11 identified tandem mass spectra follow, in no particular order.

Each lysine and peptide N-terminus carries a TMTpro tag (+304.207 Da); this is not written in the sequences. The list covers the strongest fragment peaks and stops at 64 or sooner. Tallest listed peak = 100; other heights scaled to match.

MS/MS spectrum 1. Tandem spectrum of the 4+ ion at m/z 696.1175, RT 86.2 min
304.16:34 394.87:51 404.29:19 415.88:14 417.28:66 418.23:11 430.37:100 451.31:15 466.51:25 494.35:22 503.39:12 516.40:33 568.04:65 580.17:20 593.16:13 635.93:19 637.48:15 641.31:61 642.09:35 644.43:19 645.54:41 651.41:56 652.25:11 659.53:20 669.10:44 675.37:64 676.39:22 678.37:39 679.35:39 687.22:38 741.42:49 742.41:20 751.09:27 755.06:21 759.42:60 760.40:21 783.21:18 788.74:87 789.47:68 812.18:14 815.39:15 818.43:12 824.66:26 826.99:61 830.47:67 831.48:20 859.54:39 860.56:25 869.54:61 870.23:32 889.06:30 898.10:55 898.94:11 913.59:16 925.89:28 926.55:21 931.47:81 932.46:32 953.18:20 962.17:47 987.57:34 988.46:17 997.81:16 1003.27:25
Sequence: VVGDLAQFM(ox)VQNDLTADQVLER (confident, 99%)
Calculated monoisotopic mass: 2780.4339 Da
Explained intensity: 47%
Matched peaks:
ion	m/z
y8	931.47
y7	830.47
y3	417.28
b4	675.37
b13 2+	869.54
y6	759.42
y15 2+	898.10
y16 2+	962.17
b6	859.54
y2	304.16
b7	987.57
y4	516.40
y8 isotope	932.46
y13 2+	751.09
y14 2+	824.66
y8 2+	466.51
b16-H2O 2+	1003.27
b6 isotope	860.56
b4 isotope	676.39
y6 isotope	760.40
b11 2+	755.06
y16-H2O 2+	953.18
y7 isotope	831.48
b1	404.29
y5	644.43
b7 isotope	988.46
y17 2+	997.81
y11 2+	637.48
y7 2+	415.88
b12 2+	812.18
b2	503.39
y3 isotope	418.23

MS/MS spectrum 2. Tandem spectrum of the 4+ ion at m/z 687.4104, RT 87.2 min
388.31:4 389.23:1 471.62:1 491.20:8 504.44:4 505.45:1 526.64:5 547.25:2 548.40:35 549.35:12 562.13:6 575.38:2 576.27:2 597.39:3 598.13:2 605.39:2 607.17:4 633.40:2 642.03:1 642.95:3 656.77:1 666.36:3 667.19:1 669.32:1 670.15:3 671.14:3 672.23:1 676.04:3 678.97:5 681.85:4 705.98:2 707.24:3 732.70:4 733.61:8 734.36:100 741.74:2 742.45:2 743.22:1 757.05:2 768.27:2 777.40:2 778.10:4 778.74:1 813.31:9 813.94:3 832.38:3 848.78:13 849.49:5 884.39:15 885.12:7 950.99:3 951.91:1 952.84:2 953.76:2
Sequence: GAPGAAAAAAAGAAGAAAAAAKPK (probable, 90%)
Calculated monoisotopic mass: 2745.6071 Da
Explained intensity: 29%
Matched peaks:
ion	m/z
y2	548.40
b21 2+	884.39
b20 2+	848.78
y2 isotope	549.35
b19 2+	813.31
y3 2+	491.20

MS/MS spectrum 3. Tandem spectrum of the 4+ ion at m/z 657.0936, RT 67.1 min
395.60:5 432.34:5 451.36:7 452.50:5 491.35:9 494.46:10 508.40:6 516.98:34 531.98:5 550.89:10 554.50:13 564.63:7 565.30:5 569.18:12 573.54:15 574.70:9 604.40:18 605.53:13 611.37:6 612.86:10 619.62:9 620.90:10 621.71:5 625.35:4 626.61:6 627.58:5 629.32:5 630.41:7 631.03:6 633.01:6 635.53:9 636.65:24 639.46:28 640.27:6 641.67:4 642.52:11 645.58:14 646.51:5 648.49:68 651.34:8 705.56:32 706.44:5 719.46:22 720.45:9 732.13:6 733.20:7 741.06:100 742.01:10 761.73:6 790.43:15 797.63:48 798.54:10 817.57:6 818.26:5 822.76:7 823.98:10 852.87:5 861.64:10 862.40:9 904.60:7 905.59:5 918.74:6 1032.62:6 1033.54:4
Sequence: WLDANQLADKEEYEHR (confident, 99%)
Calculated monoisotopic mass: 2624.3480 Da
Explained intensity: 49%
Matched peaks:
ion	m/z
y9 2+	741.06
y10 2+	797.63
b6 2+	516.98
y8 2+	705.56
y13 3+	636.65
b3	719.46
b2 or y4	604.40
b4	790.43
b7 2+	573.54
y12 3+	612.86
y11 2+	861.64
y9 3+	494.46
y6	862.40
b1	491.35
b3 isotope	720.45
b5	904.60
b6	1032.62
b5 isotope	905.59
b6 isotope	1033.54

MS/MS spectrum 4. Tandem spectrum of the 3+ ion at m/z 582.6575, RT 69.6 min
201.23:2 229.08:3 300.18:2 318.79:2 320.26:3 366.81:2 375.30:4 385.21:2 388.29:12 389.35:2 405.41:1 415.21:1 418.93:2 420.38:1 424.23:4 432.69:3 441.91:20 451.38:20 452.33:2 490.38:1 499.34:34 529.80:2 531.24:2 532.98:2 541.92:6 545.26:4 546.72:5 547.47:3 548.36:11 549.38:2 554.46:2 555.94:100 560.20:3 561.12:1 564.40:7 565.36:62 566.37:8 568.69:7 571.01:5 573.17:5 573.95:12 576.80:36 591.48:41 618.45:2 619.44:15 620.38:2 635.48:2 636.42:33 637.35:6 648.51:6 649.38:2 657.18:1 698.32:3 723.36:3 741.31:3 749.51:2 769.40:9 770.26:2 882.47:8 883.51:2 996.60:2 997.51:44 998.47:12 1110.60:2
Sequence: DYDALDIANK (confident, 99%)
Calculated monoisotopic mass: 1744.9493 Da
Explained intensity: 80%
Matched peaks:
ion	m/z
b7 2+	555.94
y2	565.36
b6	997.51
b8 2+	591.48
p-H2O 3+	576.80
b6 2+	499.34
y3	636.42
y1	451.38
b5 2+	441.91
y3-NH3	619.44
b6 isotope	998.47
y2-NH3	548.36
b4	769.40
y2 isotope	566.37
b5	882.47
b9 2+	648.51
y3 isotope	637.35
y4 2+	375.30
b3	698.32
y3 2+	318.79
y1 isotope	452.33
y2-NH3 isotope	549.38
y3-NH3 isotope	620.38
b5 isotope	883.51
b4 isotope	770.26
b7	1110.60

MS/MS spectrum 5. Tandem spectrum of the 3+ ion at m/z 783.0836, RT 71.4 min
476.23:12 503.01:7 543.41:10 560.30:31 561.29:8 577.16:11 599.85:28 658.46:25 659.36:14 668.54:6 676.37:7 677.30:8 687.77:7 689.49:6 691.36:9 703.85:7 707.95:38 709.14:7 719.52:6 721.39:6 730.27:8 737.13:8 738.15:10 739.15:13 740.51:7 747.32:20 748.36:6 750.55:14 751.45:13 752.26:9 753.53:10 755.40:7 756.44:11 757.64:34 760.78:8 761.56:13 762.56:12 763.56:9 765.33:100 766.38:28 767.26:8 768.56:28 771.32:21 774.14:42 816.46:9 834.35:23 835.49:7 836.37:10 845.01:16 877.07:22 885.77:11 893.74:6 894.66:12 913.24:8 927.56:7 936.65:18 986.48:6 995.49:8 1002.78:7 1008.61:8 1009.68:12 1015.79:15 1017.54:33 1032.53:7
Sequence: AANQPESTIVVVGTVTDDAR (probable, 90%)
Calculated monoisotopic mass: 2346.2352 Da
Explained intensity: 21%
Matched peaks:
ion	m/z
b11 2+	707.95
b12 2+	757.64
b10 2+ or y6-H2O	658.46
y8	834.35
b16 2+	936.65
y4	476.23
y5	577.16
y8 isotope	835.49
y10	1032.53
y6	676.37
y19 2+	986.48
b4	689.49

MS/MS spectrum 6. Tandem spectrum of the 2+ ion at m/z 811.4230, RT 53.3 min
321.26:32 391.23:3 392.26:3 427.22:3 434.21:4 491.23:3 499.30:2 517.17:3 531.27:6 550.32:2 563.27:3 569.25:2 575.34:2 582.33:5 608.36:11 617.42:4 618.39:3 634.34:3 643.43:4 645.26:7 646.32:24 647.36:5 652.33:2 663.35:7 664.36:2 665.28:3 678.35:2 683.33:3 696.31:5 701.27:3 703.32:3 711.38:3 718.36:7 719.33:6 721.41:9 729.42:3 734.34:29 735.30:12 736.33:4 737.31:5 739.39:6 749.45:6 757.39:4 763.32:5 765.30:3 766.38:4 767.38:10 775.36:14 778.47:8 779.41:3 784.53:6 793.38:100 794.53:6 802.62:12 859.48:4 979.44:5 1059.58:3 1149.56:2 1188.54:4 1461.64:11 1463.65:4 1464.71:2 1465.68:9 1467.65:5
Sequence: EEAESEVAALNR (probable, 90%)
Calculated monoisotopic mass: 1620.8280 Da
Explained intensity: 10%
Matched peaks:
ion	m/z
p-H2O 2+	802.62
b4	763.32
b6	979.44
y11	1188.54
y6	643.43
y8	859.48
b1	434.21
y10	1059.58
b2	563.27
b3	634.34
b8	1149.56

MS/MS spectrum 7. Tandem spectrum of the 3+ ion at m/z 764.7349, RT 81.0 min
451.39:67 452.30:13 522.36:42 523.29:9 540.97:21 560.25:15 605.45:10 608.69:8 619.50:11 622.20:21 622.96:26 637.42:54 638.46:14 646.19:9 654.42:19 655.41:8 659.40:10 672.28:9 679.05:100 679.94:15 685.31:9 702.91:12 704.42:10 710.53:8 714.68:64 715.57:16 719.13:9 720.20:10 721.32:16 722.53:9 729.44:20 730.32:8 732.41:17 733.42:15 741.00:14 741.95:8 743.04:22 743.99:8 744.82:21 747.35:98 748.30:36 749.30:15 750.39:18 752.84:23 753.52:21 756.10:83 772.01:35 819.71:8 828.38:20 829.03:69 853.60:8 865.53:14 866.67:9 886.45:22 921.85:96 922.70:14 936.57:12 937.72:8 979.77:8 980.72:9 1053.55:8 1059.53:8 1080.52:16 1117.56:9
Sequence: DAYPEEAYIADLDAK (confident, 99%)
Calculated monoisotopic mass: 2291.1818 Da
Explained intensity: 42%
Matched peaks:
ion	m/z
b9 2+	679.05
b14 2+	921.85
y1	451.39
b10 2+	714.68
y3	637.42
y2	522.36
b7 2+	540.97
b12 2+	828.38
b3	654.42
y4	750.39
b7	1080.52
y3 isotope	638.46
y5	865.53
y1 isotope	452.30
y6	936.57
y2 isotope	523.29
y5 isotope	866.67
b3 isotope	655.41
y6 isotope	937.72

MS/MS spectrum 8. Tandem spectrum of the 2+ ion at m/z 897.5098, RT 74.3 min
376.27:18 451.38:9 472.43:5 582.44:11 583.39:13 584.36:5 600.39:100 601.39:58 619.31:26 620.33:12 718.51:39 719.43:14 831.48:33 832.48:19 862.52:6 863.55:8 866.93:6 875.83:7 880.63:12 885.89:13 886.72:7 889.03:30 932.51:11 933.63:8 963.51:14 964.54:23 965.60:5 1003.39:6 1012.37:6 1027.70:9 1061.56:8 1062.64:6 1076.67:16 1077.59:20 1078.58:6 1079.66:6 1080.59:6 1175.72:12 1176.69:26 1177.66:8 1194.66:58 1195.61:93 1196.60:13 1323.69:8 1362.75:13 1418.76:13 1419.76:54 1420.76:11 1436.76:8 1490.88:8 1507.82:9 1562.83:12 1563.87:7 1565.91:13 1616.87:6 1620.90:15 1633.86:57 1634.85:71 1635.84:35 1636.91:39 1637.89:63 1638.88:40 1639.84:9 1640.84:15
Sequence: AGGEVLTFDQLALR (confident, 99%)
Calculated monoisotopic mass: 1793.0008 Da
Explained intensity: 36%
Matched peaks:
ion	m/z
y5	600.39
b9	1194.66
b5	718.51
b6	831.48
b9-H2O	1176.69
b4	619.31
b6 isotope	832.48
b1	376.27
y9	1076.67
b5 isotope	719.43
y8	963.51
y13	1418.76
y5-NH3	583.39
b4 isotope	620.33
y10	1175.72
b7	932.51
y5-H2O	582.44
b7 isotope	933.63
b8-H2O	1061.56
y7	862.52
b8	1079.66
b8-H2O isotope	1062.64
y5-NH3 isotope	584.36

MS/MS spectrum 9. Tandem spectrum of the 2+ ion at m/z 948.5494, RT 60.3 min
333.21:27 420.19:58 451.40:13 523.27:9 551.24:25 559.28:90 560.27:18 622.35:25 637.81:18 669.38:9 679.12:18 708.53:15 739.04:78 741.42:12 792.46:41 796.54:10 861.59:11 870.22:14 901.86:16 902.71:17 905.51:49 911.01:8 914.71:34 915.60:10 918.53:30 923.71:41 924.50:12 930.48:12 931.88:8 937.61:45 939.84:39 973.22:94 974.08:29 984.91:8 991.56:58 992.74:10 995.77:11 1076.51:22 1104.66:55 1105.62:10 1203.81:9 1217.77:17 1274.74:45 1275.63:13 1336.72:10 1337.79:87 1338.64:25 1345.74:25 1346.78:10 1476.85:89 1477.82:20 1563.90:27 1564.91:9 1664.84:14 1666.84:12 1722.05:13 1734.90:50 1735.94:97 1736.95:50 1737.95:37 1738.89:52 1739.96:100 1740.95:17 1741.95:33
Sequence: DMAGLLKPESAR (confident, 99%)
Calculated monoisotopic mass: 1895.0796 Da
Explained intensity: 51%
Matched peaks:
ion	m/z
y5	559.28
y11	1476.85
b7	1337.79
y11 2+	739.04
b1	420.19
y6	991.56
y7	1104.66
b6	905.51
y9	1274.74
b5	792.46
p-H2O 2+	939.84
b9	1563.90
y3	333.21
y10	1345.74
b7 isotope	1338.64
b3	622.35
b2	551.24
y11 isotope	1477.82
y9 2+	637.81
y5 isotope	560.27
y8	1217.77
y9 isotope	1275.63
b11	1722.05
b11 2+	861.59
y6 isotope	992.74
y7 isotope	1105.62
y10 isotope	1346.78
b9 isotope	1564.91
b7 2+	669.38
a2	523.27

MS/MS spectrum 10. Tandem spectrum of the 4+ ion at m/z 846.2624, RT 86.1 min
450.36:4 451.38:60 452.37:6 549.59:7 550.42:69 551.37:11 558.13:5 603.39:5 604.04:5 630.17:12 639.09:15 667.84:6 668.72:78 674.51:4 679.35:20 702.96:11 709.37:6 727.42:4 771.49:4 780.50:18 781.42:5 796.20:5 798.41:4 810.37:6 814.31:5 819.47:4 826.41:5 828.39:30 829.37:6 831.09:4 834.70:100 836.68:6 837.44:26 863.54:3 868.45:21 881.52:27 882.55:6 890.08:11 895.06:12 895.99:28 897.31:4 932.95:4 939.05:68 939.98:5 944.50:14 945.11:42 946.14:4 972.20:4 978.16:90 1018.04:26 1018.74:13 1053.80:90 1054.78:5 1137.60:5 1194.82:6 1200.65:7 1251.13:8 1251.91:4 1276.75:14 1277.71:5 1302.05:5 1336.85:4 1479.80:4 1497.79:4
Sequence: VETGVLKPGTVVVFAPANITTEVK (confident, 99%)
Calculated monoisotopic mass: 3381.0105 Da
Explained intensity: 44%
Matched peaks:
ion	m/z
b15 2+	1053.80
b7 2+	668.72
y2	550.42
y1	451.38
y5	881.52
b14 2+	1018.04
y3	679.35
y4	780.50
y9 2+	639.09
y9	1276.75
b13 2+	944.50
b12 2+	895.06
y2 isotope	551.37
b18 2+	1194.82
y5 isotope	882.55
y1 isotope	452.37
y9 isotope	1277.71
y4 isotope	781.42
y5-H2O	863.54

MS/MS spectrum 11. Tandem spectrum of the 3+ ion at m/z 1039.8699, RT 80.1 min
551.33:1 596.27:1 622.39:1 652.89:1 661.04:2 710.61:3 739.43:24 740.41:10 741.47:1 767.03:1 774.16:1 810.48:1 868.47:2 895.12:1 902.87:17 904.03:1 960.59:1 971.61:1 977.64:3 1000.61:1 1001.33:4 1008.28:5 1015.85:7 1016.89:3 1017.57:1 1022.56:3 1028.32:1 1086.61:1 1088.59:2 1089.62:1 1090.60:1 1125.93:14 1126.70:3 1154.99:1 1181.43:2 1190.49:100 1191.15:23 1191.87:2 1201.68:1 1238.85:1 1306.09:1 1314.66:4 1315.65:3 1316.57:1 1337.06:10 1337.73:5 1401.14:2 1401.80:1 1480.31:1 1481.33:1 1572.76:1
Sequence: SVEAVVSSEGAVIDRPEGYEPPVQEAV (probable, 90%)
Calculated monoisotopic mass: 3116.5838 Da
Explained intensity: 68%
Matched peaks:
ion	m/z
b20 2+	1190.49
y7	739.43
b15 2+	902.87
b19 2+	1125.93
b23 2+	1337.06
y7 isotope	740.41
b17 2+	1015.85
y12	1314.66
y12 isotope	1315.65
b12 2+	710.61
b24 2+	1401.14
y8	868.47

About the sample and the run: The sample analysed here came from Drosophila melanogaster. For digestion, trypsin was used. Measured on Orbitrap Fusion Lumos (CID). MS2 resolution: low (0.5 m/z tolerance).